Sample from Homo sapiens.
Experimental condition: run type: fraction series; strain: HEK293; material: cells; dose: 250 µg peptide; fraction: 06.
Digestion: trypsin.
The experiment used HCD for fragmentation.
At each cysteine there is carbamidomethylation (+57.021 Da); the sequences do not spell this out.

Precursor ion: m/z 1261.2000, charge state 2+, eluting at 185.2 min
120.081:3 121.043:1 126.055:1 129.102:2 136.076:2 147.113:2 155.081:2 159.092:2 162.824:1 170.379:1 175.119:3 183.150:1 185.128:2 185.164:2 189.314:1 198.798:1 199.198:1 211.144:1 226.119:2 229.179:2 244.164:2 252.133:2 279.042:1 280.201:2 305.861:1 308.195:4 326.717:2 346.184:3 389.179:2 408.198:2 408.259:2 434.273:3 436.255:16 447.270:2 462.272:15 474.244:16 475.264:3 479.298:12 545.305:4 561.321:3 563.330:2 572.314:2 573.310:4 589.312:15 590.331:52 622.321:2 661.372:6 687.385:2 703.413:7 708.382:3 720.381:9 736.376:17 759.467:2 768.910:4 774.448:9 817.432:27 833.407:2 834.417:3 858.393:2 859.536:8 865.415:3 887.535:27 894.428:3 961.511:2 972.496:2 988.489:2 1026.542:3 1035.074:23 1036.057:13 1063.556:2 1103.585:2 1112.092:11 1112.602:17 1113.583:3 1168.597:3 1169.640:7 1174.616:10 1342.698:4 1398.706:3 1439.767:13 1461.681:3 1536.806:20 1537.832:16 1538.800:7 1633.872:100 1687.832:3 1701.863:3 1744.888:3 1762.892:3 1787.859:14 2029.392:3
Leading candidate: ALLPGPPLQPPPPAPVLLYDQGGGR as its M+1 isotope (confidence 90%)
PTMs: none | Elemental formula: C118H186N30O31 | Monoisotopic mass: 2519.3900 Da | Share of listed intensity explained: 65% | Cleavages seen: 14 of 24 | Protein match: Dual specificity protein phosphatase 9 (DUSP9, Q99956) | Organism: Homo sapiens | Observed mass: 2520.385 Da (M+1 peak)
Assigned peaks:
136.076 → Imm-Y
155.081 → int PG
175.119 → y1
183.150 → int LP-28
185.128 → b2
211.144 → int LP
226.119 → int QP
252.133 → int PGP
280.201 → b3-18
308.195 → int PPL
346.184 → y4
434.273 → b5-18
436.255 → int PPLQ
462.272 → int PGPPL
474.244 → y5
590.331 → int PGPPLQ
720.381 → y14^2+
759.467 → b8
768.910 → y15^2+
817.432 → y16^2+
859.536 → a9
865.415 → y8
887.535 → b9
1026.542 → y20-17^2+
1035.074 → y20^2+
1063.556 → y21^2+
1103.585 → y22-17^2+
1112.092 → y22^2+
1112.602 → y22^2+ isotope
1174.616 → y11
1342.698 → y13
1439.767 → y14
1536.806 → y15
1633.872 → y16
1744.888 → y17-17